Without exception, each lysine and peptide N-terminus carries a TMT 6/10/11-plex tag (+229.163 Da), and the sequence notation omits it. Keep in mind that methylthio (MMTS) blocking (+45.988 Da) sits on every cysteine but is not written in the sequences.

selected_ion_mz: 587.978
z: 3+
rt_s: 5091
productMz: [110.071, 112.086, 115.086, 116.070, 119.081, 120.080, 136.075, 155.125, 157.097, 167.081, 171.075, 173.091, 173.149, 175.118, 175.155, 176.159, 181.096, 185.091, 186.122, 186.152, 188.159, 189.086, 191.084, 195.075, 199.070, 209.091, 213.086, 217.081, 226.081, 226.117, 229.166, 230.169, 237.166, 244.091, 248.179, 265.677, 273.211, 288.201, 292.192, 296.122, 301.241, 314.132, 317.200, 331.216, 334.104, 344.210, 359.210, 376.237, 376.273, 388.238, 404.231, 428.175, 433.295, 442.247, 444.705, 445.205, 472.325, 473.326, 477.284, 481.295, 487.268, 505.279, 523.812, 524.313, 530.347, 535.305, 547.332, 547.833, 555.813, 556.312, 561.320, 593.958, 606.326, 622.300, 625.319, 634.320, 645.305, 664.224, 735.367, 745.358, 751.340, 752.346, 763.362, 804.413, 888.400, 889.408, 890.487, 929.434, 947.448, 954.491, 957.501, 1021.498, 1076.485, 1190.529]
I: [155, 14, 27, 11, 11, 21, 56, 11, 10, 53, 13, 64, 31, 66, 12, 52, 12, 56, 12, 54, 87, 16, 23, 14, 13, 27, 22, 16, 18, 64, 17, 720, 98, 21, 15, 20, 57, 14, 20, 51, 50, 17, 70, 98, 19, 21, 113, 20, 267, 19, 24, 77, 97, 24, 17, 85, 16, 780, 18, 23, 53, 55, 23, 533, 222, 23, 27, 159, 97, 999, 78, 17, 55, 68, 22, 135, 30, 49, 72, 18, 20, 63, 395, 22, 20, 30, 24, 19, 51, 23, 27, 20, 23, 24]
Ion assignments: 376.273 -> y1 +K, 473.326 -> y2 +P, 237.166 -> y2^2, 317.200 -> b1 +S, 404.231 -> b2 +S, 505.279 -> b3 +T, 634.320 -> b4 +E, 763.362 -> b5 +E, 947.448 -> b7 +PS, 1076.485 -> b8 +E, 1190.529 -> b9 +N, 487.268 -> b3-18, 745.358 -> b5-18, 929.434 -> b7-18, 376.237 -> a2, 477.284 -> a3, 606.326 -> a4, 735.367 -> a5, 296.122 -> EPS-18 internal, 314.132 -> EPS internal, 428.175 -> PSEN internal, 230.169 -> intact tag
Hits:
* SSTEEPSENVPK [99%]
Chemical formula: C69[13C]8H126N16[15N]2O28; Share of listed intensity explained: 41%; Protein match: Rab proteins geranylgeranyltransferase component A 1 (Chm, P37727); Residues: 188-199; Species: Rattus norvegicus; Precursor neutral mass: 1760.912 Da; Stretches of unproven order: P6-S7

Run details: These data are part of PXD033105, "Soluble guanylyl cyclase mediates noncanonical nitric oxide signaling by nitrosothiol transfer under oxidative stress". The study covers Mus musculus and Rattus norvegicus. The sample was digested using trypsin. MS instrument: Q Exactive HF.